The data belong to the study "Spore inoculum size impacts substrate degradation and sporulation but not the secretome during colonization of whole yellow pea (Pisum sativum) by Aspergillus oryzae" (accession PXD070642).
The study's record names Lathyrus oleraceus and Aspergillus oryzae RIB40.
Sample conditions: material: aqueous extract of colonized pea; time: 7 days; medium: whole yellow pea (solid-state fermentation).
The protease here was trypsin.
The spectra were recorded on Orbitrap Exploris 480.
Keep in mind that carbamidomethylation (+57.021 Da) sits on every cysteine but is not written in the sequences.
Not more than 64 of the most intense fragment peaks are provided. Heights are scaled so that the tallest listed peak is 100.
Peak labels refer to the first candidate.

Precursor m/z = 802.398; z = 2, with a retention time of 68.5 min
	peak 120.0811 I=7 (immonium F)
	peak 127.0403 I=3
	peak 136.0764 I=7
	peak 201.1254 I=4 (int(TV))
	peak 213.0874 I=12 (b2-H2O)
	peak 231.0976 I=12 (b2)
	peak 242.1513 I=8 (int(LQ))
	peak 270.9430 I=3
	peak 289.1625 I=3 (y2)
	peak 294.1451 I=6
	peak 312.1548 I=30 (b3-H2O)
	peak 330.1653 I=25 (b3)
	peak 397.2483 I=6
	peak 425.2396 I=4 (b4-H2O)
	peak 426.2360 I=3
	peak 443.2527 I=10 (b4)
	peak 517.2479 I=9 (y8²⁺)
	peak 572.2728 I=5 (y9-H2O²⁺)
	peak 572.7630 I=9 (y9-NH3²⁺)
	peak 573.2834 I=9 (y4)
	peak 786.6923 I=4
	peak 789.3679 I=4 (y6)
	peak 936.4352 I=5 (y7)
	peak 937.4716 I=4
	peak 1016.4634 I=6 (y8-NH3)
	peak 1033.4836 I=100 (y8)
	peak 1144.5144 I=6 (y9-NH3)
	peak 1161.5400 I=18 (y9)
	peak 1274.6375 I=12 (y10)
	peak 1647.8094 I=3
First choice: ETVLQPFSEFHNR [confident, 99%]
Mods: none
Chemical formula: C72H106N20O22
Calculated monoisotopic mass: 1602.7791 Da
Explained intensity: 89%
Protein match: Leucine aminopeptidase A (lapA, Q2U1F3)
Organism: Aspergillus oryzae
Neutral mass: 1602.781 Da
Cleavage: one end was not made by the enzyme
Order taken from the database: E1-T2, S8-E9, F10-H11, N12-R13